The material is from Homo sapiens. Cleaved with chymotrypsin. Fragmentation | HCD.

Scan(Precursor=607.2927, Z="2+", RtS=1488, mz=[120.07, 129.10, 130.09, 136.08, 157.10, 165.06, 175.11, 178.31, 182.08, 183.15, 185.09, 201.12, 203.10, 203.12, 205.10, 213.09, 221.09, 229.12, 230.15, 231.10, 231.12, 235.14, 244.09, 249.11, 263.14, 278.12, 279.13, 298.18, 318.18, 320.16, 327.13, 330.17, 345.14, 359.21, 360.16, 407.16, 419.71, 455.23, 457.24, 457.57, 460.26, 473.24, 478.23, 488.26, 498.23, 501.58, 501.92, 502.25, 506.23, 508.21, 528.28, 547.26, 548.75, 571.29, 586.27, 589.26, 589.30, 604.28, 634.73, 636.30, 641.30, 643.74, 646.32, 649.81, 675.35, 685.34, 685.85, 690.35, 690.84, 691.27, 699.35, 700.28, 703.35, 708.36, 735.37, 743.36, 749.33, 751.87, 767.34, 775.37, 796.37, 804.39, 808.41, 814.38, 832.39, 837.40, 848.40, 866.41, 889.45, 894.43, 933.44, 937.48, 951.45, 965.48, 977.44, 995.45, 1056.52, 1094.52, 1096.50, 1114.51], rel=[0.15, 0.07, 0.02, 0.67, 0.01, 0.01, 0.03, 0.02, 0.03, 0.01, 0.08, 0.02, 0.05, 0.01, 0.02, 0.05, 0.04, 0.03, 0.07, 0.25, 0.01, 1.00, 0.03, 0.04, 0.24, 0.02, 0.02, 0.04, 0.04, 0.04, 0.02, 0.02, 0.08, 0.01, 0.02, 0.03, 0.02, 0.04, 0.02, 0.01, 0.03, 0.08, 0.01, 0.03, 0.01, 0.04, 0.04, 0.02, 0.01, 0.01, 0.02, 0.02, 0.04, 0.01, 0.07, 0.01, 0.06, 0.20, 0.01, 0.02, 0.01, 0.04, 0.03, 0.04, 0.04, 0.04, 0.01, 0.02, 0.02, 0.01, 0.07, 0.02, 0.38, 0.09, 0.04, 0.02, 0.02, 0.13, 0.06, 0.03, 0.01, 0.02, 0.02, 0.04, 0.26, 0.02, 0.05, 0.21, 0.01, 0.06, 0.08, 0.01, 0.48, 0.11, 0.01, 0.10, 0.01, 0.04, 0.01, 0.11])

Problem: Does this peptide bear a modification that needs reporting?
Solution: No, there is none to report.

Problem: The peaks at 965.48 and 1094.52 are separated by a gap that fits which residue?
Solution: Spacing 129.04 -> glutamate (E), residue mass 129.04.

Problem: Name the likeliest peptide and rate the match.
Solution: VYGGETKMVET
Posterior probability: 0.99

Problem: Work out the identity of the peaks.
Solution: 120.07: y1 +T, 249.11: y2 +E, 708.36: y6, 837.40: y7 +E, 894.43: y8 +G, 951.45: y9 +G, 1114.51: y10 +Y, 263.14: b2 +VY, 320.16: b3 +G, 506.23: b5 +GE, 735.37: b7 +TK, 866.41: b8 +M, 965.48: b9 +V, 1094.52: b10 +E, 231.10: y2-H2O, 330.17: y3-H2O, 589.30: y5-H2O, 690.35: y6-H2O, 933.44: y9-H2O, 1096.50: y10-H2O, 548.75: y10-H2O++, 589.26: b6-H2O, 848.40: b8-H2O, 235.14: a2, 478.23: a5, 937.48: a9, 201.12: int. VE-CO, 203.12: int. MV-CO, 221.09: int. YG, 229.12: int. VE, 230.15: int. TK, 231.12: int. MV, 244.09: int. GGE, 278.12: int. YGG, 345.14: int. GGET, 359.21: int. KMV, 360.16: int. MVE, 407.16: int. YGGE, 460.26: int. TKMV, 488.26: int. KMVE, 136.08: imm. Y